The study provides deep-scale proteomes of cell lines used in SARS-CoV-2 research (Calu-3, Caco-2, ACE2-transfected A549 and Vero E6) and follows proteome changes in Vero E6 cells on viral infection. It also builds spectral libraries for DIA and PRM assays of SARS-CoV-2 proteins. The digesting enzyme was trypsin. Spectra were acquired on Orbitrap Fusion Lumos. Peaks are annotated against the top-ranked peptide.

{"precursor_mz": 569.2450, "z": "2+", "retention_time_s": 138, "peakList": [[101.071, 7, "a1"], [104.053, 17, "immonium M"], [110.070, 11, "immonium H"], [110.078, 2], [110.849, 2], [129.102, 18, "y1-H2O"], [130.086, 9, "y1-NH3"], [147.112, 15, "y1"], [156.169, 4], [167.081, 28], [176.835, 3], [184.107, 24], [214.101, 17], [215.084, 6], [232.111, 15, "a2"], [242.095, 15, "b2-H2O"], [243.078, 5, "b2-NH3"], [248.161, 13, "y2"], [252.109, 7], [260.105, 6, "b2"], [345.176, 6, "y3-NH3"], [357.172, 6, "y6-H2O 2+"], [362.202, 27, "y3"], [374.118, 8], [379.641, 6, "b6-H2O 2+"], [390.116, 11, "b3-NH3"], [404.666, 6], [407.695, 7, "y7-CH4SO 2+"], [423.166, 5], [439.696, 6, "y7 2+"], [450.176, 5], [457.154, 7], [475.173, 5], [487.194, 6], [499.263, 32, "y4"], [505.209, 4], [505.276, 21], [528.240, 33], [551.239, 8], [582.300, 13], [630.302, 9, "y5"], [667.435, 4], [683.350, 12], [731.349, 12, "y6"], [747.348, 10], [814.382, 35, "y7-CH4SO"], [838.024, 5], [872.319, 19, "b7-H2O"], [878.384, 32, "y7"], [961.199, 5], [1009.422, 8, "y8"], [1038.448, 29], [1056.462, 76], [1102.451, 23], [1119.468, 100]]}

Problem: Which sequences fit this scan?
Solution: QMM(+15.99)TMHNTK
Probability correct: 98%
Also possible: nothing close